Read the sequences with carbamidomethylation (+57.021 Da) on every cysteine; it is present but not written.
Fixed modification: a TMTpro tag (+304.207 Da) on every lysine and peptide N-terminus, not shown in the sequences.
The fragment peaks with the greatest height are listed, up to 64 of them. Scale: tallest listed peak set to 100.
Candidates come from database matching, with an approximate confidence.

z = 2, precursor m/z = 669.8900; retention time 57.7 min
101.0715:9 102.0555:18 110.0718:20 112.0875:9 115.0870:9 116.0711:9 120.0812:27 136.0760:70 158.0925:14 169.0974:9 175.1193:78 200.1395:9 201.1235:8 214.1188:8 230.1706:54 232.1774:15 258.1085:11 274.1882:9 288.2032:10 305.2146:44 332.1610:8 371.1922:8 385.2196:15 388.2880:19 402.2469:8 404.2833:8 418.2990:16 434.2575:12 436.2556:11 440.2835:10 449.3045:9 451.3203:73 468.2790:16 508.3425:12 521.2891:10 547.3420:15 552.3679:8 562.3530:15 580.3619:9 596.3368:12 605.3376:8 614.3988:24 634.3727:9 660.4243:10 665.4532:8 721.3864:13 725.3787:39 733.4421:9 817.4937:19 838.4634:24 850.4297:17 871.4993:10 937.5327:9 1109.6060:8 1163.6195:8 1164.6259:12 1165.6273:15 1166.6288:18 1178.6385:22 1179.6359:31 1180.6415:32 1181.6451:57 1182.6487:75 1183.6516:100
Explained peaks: y1 +R 175.1193, y2 +I 288.2032, y3 +N 402.2469, y5 +IV 614.3988, y7 +QE 871.4993, y7^2 436.2556, b1 +Y 468.2790, b2 +Q 596.3368, b3 +E 725.3787, b4 +I 838.4634, b5 +V 937.5327, y1-17 158.0925, y3-17 385.2196, a1 440.2835, int QEI 371.1922, imm Q 101.0715, imm E 102.0555, imm R-17 112.0875, imm Y 136.0760, tag ion 305.2146
Possible peptides:
  YQEIVNIR, 0.99
Modified residues: only the fixed ones; Precursor mass error: +2.0 ppm; Intensity explained: 33%; Bond coverage: 7 of 7; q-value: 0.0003; Measured neutral mass: 1337.765 Da; Stretches of unproven order: none
Likely also present: TDLVPAYVR, charge 2, m/z 669.39; its peaks: y2 274.1882, b2 521.2891, y5 605.3376, b3 634.3727, b4 733.4421, y7 817.4937

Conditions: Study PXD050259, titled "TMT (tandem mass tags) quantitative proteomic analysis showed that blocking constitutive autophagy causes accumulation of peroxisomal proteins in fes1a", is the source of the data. Biological source: Arabidopsis thaliana. Experimental condition: material: seedlings; medium: MS solid medium. Digested with trypsin. Instrument: Q Exactive HF; fragmentation: HCD.